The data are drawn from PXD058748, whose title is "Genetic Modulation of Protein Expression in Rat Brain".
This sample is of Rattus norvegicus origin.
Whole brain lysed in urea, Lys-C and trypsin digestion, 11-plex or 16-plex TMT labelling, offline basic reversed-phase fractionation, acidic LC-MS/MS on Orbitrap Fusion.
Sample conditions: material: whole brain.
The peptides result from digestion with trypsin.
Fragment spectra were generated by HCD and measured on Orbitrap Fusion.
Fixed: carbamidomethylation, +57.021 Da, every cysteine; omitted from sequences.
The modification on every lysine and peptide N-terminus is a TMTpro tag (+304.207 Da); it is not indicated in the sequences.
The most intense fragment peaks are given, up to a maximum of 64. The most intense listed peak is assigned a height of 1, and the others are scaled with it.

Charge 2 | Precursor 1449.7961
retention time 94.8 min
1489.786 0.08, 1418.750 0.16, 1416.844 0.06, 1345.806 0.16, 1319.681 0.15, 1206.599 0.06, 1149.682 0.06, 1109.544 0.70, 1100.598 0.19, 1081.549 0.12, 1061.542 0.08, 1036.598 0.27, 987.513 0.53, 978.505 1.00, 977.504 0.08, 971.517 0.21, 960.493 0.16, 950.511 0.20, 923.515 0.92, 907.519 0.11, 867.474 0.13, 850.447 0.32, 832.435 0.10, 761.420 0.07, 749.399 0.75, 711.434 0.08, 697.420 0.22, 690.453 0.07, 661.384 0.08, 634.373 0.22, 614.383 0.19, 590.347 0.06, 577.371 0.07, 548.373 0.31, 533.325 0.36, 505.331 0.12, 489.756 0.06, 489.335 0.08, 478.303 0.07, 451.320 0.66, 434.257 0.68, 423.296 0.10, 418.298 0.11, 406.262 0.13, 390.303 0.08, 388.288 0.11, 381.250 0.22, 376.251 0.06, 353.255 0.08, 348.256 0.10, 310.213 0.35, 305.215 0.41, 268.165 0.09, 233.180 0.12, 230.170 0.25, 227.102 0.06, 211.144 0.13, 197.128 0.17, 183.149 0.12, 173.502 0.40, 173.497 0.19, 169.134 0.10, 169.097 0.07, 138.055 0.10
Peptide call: EVTDTQMPLVAPVILPEM(ox)YK (99%)
Chemical formula: C119[13C]14H218N24[15N]4O38S2
Calculated mass: 2897.5779 Da
Backbone bonds with an ion: 16 of 19
Source protein: Importin 9 (Ipo9, D4A857)
Order taken from the database: P12-I14, P16-E17
Explained peaks: 169.097 [internal AP]; 169.134 [internal PV-CO]; 183.149 [internal PL-CO]; 197.128 [internal PV]; 211.144 [internal PL]; 227.102 [internal PE]; 268.165 [internal VAP]; 305.215 [intact tag]; 310.213 [internal PLV]; 381.250 [internal PLVA]; 406.262 [a1+]; 423.296 [internal PVIL]; 434.257 [b1+]; 451.320 [y1+]; 478.303 [internal PLVAP]; 505.331 [a2+]; 533.325 [b2+]; 577.371 [internal PLVAPV]; 614.383 [y2+]; 634.373 [b3+]; 697.420 [y3-CH4SO+]; 749.399 [b4+]; 761.420 [y3+]; 832.435 [b5-H2O+]; 850.447 [b5+]; 923.515 [y5-CH4SO+]; 950.511 [a6+]; 960.493 [b6-H2O+]; 978.505 [b6+]; 987.513 [y5+]; 1036.598 [y6-CH4SO+]; 1081.549 [a7+]; 1100.598 [y6+]; 1109.544 [b7+]; 1149.682 [y7-CH4SO+]; 1206.599 [b8+]; 1319.681 [b9+]; 1345.806 [y9-CH4SO+]; 1416.844 [y10-CH4SO+]; 1418.750 [b10+]; 1489.786 [b11+]